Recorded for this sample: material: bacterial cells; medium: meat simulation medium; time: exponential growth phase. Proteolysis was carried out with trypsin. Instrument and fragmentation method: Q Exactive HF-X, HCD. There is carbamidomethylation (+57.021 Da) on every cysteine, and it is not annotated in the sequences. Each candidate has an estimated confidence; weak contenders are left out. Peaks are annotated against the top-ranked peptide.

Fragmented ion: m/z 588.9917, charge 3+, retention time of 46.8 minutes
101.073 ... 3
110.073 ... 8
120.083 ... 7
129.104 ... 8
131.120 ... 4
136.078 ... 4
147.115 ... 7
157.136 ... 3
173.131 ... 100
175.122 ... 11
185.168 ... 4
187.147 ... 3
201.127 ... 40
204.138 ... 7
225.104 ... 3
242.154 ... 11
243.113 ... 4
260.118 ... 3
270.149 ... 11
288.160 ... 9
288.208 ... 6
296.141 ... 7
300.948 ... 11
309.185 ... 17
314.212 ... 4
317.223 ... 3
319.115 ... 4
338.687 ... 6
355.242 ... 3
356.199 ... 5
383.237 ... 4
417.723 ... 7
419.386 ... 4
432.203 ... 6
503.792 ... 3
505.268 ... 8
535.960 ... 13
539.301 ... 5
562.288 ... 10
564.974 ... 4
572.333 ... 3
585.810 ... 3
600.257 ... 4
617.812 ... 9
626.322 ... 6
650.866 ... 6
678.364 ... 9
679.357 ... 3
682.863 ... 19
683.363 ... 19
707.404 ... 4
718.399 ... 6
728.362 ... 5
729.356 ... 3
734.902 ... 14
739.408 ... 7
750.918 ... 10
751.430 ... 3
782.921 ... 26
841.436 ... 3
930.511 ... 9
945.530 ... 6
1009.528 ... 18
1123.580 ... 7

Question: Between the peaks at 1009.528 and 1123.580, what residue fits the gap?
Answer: The gap comes to 114.052. The residue that fits is asparagine (N), residue mass 114.043.

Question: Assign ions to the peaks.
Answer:
101.073,imm. Q
136.078,imm. Y
173.131,a_2
175.122,y_1
201.127,b_2
242.154,int(LQ)
243.113,y_3²⁺
270.149,b_3-H2O
288.160,b_3
314.212,int(LSI)
355.242,int(ILQ)
356.199,int(LQN)
383.237,b_4-H2O
505.268,y_8²⁺
562.288,y_9²⁺
600.257,y_4
617.812,y_10-NH3²⁺
626.322,y_10²⁺
650.866,y_11-CH4SO²⁺
682.863,y_11²⁺
683.363,y_11²⁺ 13C
707.404,y_12-CH4SO²⁺
739.408,y_12²⁺
750.918,y_13-CH4SO²⁺
782.921,y_13²⁺
841.436,y_6
945.530,y_8-CH4SO
1009.528,y_8
1123.580,y_9

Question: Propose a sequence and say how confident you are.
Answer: SLSILQNPAIKDM[Oxidation]YR - 99%

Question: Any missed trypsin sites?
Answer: Cleavage did not occur after K11; the total is 1.

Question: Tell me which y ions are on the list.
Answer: y1, y3, y4, y6, y8, y9, y10, y11, y12 and y13.